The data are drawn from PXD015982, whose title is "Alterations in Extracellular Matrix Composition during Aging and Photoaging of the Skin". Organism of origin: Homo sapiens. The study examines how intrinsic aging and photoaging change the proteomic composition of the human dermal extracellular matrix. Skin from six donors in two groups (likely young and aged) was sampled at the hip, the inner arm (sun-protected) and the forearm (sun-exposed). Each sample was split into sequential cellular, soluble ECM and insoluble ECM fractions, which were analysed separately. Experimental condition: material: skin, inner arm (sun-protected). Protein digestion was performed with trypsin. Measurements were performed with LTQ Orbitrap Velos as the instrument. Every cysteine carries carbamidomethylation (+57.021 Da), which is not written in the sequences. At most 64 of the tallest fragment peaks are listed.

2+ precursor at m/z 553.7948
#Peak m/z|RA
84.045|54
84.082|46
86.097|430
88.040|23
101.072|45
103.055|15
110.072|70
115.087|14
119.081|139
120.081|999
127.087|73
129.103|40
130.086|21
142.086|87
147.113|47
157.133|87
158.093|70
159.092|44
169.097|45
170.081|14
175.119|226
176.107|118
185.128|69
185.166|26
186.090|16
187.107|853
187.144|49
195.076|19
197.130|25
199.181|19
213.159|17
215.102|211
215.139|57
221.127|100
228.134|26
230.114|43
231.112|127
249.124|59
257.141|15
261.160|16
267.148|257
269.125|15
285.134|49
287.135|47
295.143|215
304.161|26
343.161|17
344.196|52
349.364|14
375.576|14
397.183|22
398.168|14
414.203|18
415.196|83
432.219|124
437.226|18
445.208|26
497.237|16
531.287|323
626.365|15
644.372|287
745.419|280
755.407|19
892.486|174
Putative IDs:
1) DVFTLVQER, probability 99%
Formula: C49H79N13O16; Intensity explained: 73%; Backbone bonds with an ion: 7 of 8; Protein's organism: Homo sapiens; Order not shown by the fragments: D1-V2
Peak labels: 120.081 -> imm F, 187.107 -> a2, 86.097 -> imm L/I, 531.287 -> y4, 644.372 -> y5, 745.419 -> y6, 175.119 -> y1, 215.102 -> b2, 892.486 -> y7, 231.112 -> internal-FT-H2O, 432.219 -> y3, 221.127 -> internal-FT-CO, 415.196 -> y3-NH3, 158.093 -> y1-NH3, 249.124 -> internal-FT, 215.139 -> internal-TL, 84.045 -> imm E-H2O, 187.144 -> internal-TL-CO, 287.135 -> y2-NH3, 101.072 -> imm Q, 445.208 -> b4-H2O, 304.161 -> y2, 185.166 -> internal-LV-CO, 228.134 -> internal-VQ, 197.130 -> internal-TL-H2O, 88.040 -> a1, 213.159 -> internal-LV, 257.141 -> y4-H2O^2, 626.365 -> y5-H2O